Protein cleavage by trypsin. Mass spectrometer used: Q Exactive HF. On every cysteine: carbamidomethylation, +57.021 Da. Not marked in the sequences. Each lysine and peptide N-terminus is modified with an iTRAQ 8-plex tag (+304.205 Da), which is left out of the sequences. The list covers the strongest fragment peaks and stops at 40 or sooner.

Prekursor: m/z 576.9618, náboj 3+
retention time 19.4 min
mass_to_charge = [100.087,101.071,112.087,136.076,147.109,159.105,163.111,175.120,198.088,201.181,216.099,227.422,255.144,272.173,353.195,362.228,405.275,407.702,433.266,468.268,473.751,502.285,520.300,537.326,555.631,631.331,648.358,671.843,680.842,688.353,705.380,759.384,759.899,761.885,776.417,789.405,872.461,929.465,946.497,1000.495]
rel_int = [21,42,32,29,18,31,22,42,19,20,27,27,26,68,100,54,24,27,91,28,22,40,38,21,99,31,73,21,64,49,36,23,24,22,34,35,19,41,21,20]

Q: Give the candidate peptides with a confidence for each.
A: GASQAGM[Oxidation]TGYGRPR (99%)

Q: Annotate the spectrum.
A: {"175.120": "y1", "272.173": "y2", "705.380": "y6", "353.195": "y6++", "362.228": "b1", "433.266": "b2", "520.300": "b3", "648.358": "b4", "776.417": "b6", "255.144": "y2-NH3", "468.268": "y4-NH3", "688.353": "y6-NH3", "789.405": "y7-NH3", "502.285": "b3-H2O", "631.331": "b4-NH3", "759.384": "b6-NH3", "405.275": "a2", "555.631": "p-CH4SO+++", "198.088": "internal SQ-H2O", "216.099": "internal SQ", "101.071": "immonium Q", "112.087": "immonium R-NH3", "136.076": "immonium Y"}

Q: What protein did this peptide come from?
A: Transgelin (A0A8C2NX92), residues 216 to 229; the same sequence is also encoded elsewhere (other genes: 4).

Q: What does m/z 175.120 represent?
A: The peak at m/z 175.120 is the ion y1, which here means the last residue (R), charge 1+.

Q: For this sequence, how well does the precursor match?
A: Calculated m/z: 576.9633; error: -2.6 ppm.

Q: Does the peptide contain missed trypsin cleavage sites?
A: No missed cleavages.